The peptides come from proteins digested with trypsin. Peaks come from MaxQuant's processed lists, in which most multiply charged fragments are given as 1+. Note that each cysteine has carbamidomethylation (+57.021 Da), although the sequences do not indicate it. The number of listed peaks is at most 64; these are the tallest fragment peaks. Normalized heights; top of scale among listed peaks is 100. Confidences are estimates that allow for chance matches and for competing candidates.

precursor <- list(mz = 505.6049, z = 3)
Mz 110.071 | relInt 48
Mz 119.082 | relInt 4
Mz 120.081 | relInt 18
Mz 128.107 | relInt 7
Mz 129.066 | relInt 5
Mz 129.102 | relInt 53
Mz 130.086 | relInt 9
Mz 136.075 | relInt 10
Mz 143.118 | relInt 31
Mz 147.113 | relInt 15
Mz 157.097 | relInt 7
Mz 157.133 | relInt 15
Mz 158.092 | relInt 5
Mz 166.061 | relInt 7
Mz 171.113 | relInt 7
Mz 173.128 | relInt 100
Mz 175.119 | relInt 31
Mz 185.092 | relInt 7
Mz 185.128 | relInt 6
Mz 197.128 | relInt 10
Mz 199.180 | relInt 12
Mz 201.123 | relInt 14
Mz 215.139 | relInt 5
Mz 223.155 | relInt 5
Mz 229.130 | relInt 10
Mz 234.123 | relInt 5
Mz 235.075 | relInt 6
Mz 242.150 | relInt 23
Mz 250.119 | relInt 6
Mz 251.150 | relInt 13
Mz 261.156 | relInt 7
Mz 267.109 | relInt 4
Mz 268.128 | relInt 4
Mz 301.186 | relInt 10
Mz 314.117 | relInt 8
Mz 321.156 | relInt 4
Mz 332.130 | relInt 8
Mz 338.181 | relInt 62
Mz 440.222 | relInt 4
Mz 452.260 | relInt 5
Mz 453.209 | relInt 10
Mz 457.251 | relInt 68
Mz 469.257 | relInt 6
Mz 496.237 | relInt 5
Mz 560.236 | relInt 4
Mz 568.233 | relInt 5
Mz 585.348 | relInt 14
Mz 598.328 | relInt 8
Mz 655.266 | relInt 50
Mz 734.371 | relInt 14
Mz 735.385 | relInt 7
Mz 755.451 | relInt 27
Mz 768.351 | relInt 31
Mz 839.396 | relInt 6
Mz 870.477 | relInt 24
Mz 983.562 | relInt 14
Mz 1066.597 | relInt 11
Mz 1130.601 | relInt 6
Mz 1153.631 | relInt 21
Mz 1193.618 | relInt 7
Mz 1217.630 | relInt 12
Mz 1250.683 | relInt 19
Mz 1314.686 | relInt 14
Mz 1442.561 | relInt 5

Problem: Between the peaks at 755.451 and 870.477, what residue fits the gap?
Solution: Observed difference: 115.026. Matching residue: aspartate (D). Residue mass: 115.027.

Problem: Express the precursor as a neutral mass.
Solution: 1513.793 Da, found by subtracting 1.00728 from the m/z and multiplying the difference by 3.

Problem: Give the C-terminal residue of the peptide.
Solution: R, arginine.

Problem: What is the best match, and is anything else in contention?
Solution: SIPSM[+15.9949]IDGLKPGQR 0.99

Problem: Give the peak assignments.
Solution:
ion	m/z
y1	175.119
y4	457.251
y4 2+	229.130
y5	585.348
y7	755.451
y8	870.477
y9	983.562
y10	1130.601
y11	1217.630
y12	1314.686
b2	201.123
y1-NH3	158.092
y4-NH3	440.222
y10-CH4SO	1066.597
y11-CH4SO	1153.631
y12-CH4SO	1250.683
a2	173.128
PSM[+15.9949]-H2O internal	314.117
PSM[+15.9949] internal	332.130
PSM[+15.9949]ID internal	560.236

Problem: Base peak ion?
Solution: The peak at m/z 173.128 is a2: the first 2 residues (SI), charge 1+, minus CO.

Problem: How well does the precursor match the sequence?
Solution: Referenced to the computed m/z of 505.6047, the error is +0.4 ppm.

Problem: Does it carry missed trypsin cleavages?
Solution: No missed cleavages.